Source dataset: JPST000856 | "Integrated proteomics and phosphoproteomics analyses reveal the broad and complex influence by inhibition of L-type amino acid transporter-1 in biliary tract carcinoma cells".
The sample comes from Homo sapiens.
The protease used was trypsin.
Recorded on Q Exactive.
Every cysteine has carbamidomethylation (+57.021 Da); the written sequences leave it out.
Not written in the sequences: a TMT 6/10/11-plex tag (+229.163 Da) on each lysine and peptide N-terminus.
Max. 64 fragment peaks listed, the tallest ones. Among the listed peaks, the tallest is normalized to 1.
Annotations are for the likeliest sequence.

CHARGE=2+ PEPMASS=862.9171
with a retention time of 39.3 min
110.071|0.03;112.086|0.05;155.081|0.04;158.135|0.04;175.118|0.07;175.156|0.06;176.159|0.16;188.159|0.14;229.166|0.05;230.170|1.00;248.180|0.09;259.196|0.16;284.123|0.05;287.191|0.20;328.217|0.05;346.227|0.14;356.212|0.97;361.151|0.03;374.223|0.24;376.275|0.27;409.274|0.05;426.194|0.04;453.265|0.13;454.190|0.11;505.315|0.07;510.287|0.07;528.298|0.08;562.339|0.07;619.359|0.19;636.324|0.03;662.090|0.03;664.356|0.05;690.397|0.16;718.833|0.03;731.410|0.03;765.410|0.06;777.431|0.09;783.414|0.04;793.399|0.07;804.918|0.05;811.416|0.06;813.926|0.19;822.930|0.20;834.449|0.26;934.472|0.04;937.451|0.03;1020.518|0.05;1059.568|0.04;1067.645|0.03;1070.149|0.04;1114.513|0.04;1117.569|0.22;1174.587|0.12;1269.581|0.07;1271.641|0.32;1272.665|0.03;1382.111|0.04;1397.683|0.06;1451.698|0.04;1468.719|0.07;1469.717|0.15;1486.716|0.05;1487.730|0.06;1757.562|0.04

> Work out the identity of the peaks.
y1 +K = 376.275; y2 +E = 505.315; y3 +G = 562.339; y4 +G = 619.359; y5 +A = 690.397; y6 +S = 777.431; y7 +G = 834.449; y9 +GE = 1020.518; y10 +P = 1117.569; y11 +G = 1174.587; y12 +P = 1271.641; y12²⁺ = 636.324; b1 +G = 287.191; b2 +S[+79.9663] = 454.190; b2-H3PO4 = 356.212; b3-H3PO4 = 453.265; b4-H3PO4 = 510.287; b6-H3PO4 = 664.356; b7-H3PO4 = 793.399; b9-H3PO4 = 937.451; a1 = 259.196; a2 = 426.194; p-H3PO4²⁺ = 813.926; internal PG = 155.081; internal PGE = 284.123; intact tag = 230.170

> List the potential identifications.
1. GS[+79.9663]PGPGEGSAGGEK [0.99]